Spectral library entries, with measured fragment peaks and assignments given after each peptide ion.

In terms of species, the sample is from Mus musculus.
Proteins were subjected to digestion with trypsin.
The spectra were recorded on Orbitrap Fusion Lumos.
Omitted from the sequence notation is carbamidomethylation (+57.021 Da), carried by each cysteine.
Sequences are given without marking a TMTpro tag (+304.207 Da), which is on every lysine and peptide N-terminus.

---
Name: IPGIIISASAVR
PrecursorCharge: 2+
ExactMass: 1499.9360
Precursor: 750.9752
mz_array: [110.0708, 120.0803, 136.0752, 155.0810, 158.0919, 159.0912, 175.1183, 183.1486, 199.1799, 212.1023, 230.1695, 240.1699, 242.1127, 248.1932, 257.1599, 268.1647, 304.2296, 305.2135, 323.2242, 345.2237, 353.2540, 355.1971, 381.2485, 388.2883, 390.3026, 399.7729, 404.2818, 408.2230, 418.2975, 432.2557, 451.3188, 466.3376, 468.2797, 494.3325, 503.2925, 521.3067, 539.3164, 572.3715, 581.3640, 587.3819, 590.3239, 634.3899, 652.4010, 661.3823, 685.4547, 703.4093, 774.4594, 792.4593, 798.5389, 806.3647, 810.4692, 816.4913, 909.5380, 935.4075, 986.5957, 1065.6378, 1066.6222, 1083.6479, 1196.7305, 1271.7753, 1323.7804, 1327.7963, 1344.8160, 1372.8096]
intensity_array: [92, 64, 32, 55, 18, 14, 130, 14, 14, 17, 81, 24, 30, 18, 20, 130, 32, 294, 37, 19, 62, 19, 125, 41, 297, 16, 36, 31, 356, 19, 66, 19, 16, 62, 21, 30, 14, 25, 22, 16, 35, 14, 18, 32, 66, 40, 15, 17, 50, 33, 14, 43, 17, 32, 37, 39, 40, 745, 22, 40, 14, 136, 999, 39]
assignment: [null, null, null, "internal PG", "y1-NH3+", null, "y1+", null, null, null, null, null, null, null, "y2-NH3+", "internal PGI", null, "intact tag", null, "y3+", null, null, "internal PGII", null, "a1+", null, null, null, "b1+", "y4+", null, null, null, "internal PGIII", "y5+", null, null, "b3+", "internal PGIIIS", null, "y6+", null, null, null, "b4+", "y7+", null, null, "b5+", null, null, "y8+", null, null, "y10+", "y11-H2O+", "y11-NH3+", "y11+", null, null, null, null, null, null]
Confidence in the match: very high

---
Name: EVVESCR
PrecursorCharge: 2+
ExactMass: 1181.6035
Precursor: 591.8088
mz_array: [112.0867, 116.0703, 158.0921, 175.1186, 199.1437, 229.1178, 230.1698, 248.0695, 275.1201, 304.1621, 305.2139, 318.1226, 335.1491, 341.0909, 346.1976, 350.2112, 359.1014, 359.1896, 376.1983, 378.2054, 387.1441, 404.1953, 405.1546, 406.2614, 422.1810, 434.2563, 442.2727, 447.2726, 449.2795, 451.3194, 477.2741, 491.2386, 505.3298, 533.3246, 534.1971, 548.3721, 551.2234, 604.3976, 632.3927, 633.2650, 645.4241, 650.2916, 691.3178, 692.3204, 749.3596, 761.4349, 830.4565, 848.4664, 878.4011, 934.4737, 935.4205, 936.4798, 953.4442, 1005.4496, 1010.4643, 1022.4712, 1027.4880, 1053.4769]
intensity_array: [14, 12, 40, 130, 13, 16, 30, 28, 15, 10, 14, 47, 27, 14, 10, 14, 11, 13, 12, 23, 13, 13, 45, 16, 144, 82, 14, 10, 14, 12, 11, 14, 16, 105, 13, 17, 23, 10, 75, 15, 19, 28, 15, 28, 98, 58, 11, 15, 16, 12, 23, 17, 43, 31, 228, 190, 999, 83]
assignment: ["imm(R-NH3)", null, "y1-NH3+", "y1+", null, null, null, null, null, null, "intact tag", "y2-NH3+", "y2+", null, null, null, null, null, null, null, null, null, "y3-NH3+", "a1+", "y3+", "b1+", null, null, null, null, null, null, "a2+", "b2+", "y4-NH3+", null, "y4+", "a3+", "b3+", "y5-NH3+", null, "y5+", null, null, "y6+", "b4+", "b5-H2O+", "b5+", null, null, null, null, null, null, null, null, null, null]
Confidence in the match: very high

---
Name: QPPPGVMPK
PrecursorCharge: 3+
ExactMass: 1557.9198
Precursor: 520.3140
mz_array: [110.0709, 120.0804, 136.0752, 149.0444, 159.0912, 167.0550, 169.0967, 175.1185, 195.1122, 217.1397, 226.1543, 230.1696, 243.1548, 248.1929, 252.1334, 254.1492, 299.0600, 305.2137, 322.2403, 323.2072, 323.2244, 344.9755, 345.9761, 349.1862, 351.2016, 362.7186, 388.2869, 392.2476, 405.2772, 417.2947, 418.2973, 420.2595, 432.2691, 433.2719, 434.2552, 448.2544, 451.3189, 463.2826, 503.2969, 505.2928, 508.3402, 515.3068, 530.3242, 538.3509, 547.3675, 548.3712, 579.2954, 604.3608, 606.2682, 607.3348, 623.2953, 626.3442, 627.3770, 676.3988, 679.4115, 781.4500, 880.4526, 880.5179, 881.4498, 882.4573, 883.4601, 884.4619, 932.5537, 1039.5870]
intensity_array: [63, 42, 28, 21, 33, 35, 21, 57, 23, 29, 18, 109, 18, 19, 48, 23, 188, 142, 34, 49, 69, 18, 30, 169, 41, 20, 65, 40, 71, 27, 43, 134, 49, 999, 19, 120, 418, 27, 23, 25, 31, 32, 245, 47, 36, 930, 22, 30, 34, 39, 39, 20, 124, 20, 62, 147, 27, 59, 36, 38, 55, 163, 24, 143]
assignment: [null, null, null, null, null, null, null, null, "internal PP", null, null, null, null, null, "internal PPG", "internal PGV", null, "intact tag", null, null, null, null, null, "internal PPPG", "internal PPGV", null, null, null, "a1+", null, null, null, null, "b1+", null, "internal PPPGV", "y1+", null, null, null, null, "y7++", "b2+", null, null, "y2+", "internal PPPGVM", null, null, null, null, null, "b3+", null, "y3+", "b5+", null, "b6+", null, null, null, null, "y6+", null]
Confidence in the match: very high

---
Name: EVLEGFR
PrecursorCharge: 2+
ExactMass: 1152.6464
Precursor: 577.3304
mz_array: [110.0710, 120.0805, 136.0754, 155.0811, 158.0920, 175.1186, 177.1018, 186.0869, 199.1801, 230.1698, 244.2125, 274.6895, 285.0091, 305.1602, 305.2139, 323.2244, 333.2088, 344.1701, 355.0693, 362.1815, 362.2355, 376.2508, 379.2080, 381.2479, 388.2872, 406.2614, 412.2113, 418.2978, 419.2319, 434.2563, 451.3191, 462.2958, 490.2932, 491.2239, 505.3297, 508.2502, 523.3190, 533.3245, 548.3715, 580.3614, 594.3558, 605.3931, 621.3340, 644.3681, 646.4084, 665.3924, 702.4459, 720.4022, 775.4504, 832.4713, 906.4663, 924.4887, 976.4913, 978.5002, 979.5024, 980.5047, 981.5071, 993.5182, 994.5181, 996.5246, 998.5310, 1023.5172, 1027.5308, 1153.6514]
intensity_array: [134, 178, 55, 42, 106, 305, 56, 56, 49, 165, 39, 61, 61, 51, 188, 86, 94, 51, 66, 70, 58, 111, 404, 39, 77, 38, 197, 64, 37, 167, 330, 61, 181, 42, 43, 48, 151, 186, 89, 96, 232, 71, 43, 64, 137, 91, 38, 185, 79, 89, 38, 71, 56, 64, 65, 71, 170, 77, 368, 730, 999, 120, 65, 415]
assignment: [null, "imm(F)", null, null, "y1-NH3+", "y1+", null, null, null, null, null, null, null, "y2-NH3+", "intact tag", null, null, null, null, "y3-NH3+", null, null, "y3+", null, null, "a1+", null, null, null, "b1+", null, null, null, "y4-NH3+", "a2+", "y4+", null, "b2+", null, null, null, null, "y5+", null, "b3+", null, null, "y6+", "b4+", "b5+", null, null, null, null, null, null, null, null, null, null, null, null, null, "prec+"]
Confidence in the match: very high